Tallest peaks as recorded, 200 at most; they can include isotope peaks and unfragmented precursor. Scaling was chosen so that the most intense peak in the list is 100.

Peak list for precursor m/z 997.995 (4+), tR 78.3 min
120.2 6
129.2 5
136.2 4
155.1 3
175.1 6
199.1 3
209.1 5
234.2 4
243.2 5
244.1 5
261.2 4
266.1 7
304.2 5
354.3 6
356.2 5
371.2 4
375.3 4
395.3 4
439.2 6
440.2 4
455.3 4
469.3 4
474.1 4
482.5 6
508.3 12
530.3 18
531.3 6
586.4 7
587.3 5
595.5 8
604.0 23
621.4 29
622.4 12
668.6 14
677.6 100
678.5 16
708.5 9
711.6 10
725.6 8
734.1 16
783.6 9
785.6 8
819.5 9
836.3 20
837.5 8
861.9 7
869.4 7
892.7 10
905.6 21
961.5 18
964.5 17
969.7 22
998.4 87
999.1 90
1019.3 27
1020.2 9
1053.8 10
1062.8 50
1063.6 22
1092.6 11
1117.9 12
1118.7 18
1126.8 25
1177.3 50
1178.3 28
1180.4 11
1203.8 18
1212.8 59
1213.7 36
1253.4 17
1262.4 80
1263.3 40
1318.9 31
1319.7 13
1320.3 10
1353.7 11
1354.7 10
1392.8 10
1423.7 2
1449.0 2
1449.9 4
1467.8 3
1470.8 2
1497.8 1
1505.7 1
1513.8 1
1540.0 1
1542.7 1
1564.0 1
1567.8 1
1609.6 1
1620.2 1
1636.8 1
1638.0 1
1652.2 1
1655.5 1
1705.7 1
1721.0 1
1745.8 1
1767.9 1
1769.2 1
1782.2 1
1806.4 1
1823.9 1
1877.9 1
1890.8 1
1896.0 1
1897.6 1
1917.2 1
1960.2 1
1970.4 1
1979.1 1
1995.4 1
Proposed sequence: HQELLSQQQNFIVATQSVQSFLDQHSHNLTPEER (99%)
Theoretical neutral mass: 3987.9464 Da
Source protein: Microtubule-actin cross-linking factor 1, isoforms 1/2/3/4 (Macf1, Q9QXZ0)
Residues: 3778-3811
Observed mass: 3987.951 Da
Peak identities: y1 at 175.1 | y2 at 304.2 | y4 at 530.3 | y14++ at 861.9 | y15++ at 905.6 | y16++ at 969.7 | y17++ at 1019.3 | y18++ at 1062.8 | y19++ at 1126.8 | y20++ at 1177.3 | y21++ at 1212.8 | y22++ at 1262.4 | y23++ at 1318.9 | b2 at 266.1 | b3 at 395.3 | b4 at 508.3 | b5 at 621.4 | b6 at 708.5 | b8 at 964.5 | b9 at 1092.6 | b10++ at 604.0 | b11 at 1353.7 | b11++ at 677.6 | b12++ at 734.1 | b13++ at 783.6 | b15++ at 869.4 | y21-H2O++ at 1203.8 | y22-H2O++ at 1253.4 | y18-H2O++ or y18-NH3++ at 1053.8 | imm F at 120.2 | y4 isotope at 531.3 | b5 isotope at 622.4 | b11 isotope at 1354.7

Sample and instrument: The biological material was derived from Mus musculus. The sample was digested using trypsin. Mass spectrometer Orbitrap Fusion, fragmentation HCD. Fragment m/z values are accurate only to about 0.5.